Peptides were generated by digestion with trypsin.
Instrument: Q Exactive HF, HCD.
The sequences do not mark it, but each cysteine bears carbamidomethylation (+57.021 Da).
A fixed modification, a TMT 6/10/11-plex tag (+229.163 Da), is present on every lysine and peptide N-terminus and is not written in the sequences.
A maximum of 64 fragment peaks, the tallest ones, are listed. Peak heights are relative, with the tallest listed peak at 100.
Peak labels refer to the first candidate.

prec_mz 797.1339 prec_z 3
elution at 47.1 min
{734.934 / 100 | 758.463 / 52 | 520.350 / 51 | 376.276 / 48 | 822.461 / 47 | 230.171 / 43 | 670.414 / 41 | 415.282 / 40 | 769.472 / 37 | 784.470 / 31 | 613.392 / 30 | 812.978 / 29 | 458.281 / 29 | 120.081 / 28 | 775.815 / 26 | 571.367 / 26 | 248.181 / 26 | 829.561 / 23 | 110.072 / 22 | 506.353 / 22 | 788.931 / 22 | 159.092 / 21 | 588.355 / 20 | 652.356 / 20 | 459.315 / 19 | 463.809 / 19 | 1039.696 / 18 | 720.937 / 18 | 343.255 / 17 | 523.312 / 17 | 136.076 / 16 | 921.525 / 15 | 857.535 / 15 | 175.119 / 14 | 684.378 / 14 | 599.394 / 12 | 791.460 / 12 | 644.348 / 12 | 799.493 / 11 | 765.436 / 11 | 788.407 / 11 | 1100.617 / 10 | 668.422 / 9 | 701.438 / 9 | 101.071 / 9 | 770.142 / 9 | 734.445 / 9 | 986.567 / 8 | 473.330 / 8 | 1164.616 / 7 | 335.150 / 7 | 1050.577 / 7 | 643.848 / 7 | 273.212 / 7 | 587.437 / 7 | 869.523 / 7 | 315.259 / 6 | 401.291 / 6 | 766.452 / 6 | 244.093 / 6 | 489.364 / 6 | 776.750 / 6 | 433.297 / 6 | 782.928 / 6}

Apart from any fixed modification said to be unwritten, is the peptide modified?
Yes, the peptide is modified: oxidation on M13.

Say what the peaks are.
159.092 = imm. W | 230.171 = whole tag | 244.093 = int(NE) | 376.276 = y1 | 415.282 = b3++ | 459.315 = y2-CH4SO | 463.809 = b4++ | 520.350 = b5++ | 523.312 = y2 | 587.437 = b1 | 588.355 = y3-CH4SO | 613.392 = b6++ | 652.356 = y3 | 670.414 = b7++ | 701.438 = y4-CH4SO | 734.934 = b8++ | 758.463 = y5-CH4SO | 765.436 = y4 | 784.470 = b9++ | 791.460 = precursor-NH3+++ | 812.978 = b10++ | 822.461 = y5 | 829.561 = b3 | 857.535 = y6-CH4SO | 869.523 = b11++ | 921.525 = y6 | 1039.696 = b5 | 1050.577 = y7 | 1100.617 = y8-CH4SO | 1164.616 = y8

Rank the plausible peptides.
KLEPIWNEVGLEM[+15.9949]K, probability 99%

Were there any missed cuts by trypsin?
Cleavage did not occur after K1; the total is 1.

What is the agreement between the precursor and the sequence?
The mass error is +4.3 ppm, as the calculated m/z is 797.1305.

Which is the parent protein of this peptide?
Protein disulfide-isomerase TMX3 (Tmx3, M0R402), residues 75 to 88 (shared; other genes: 1).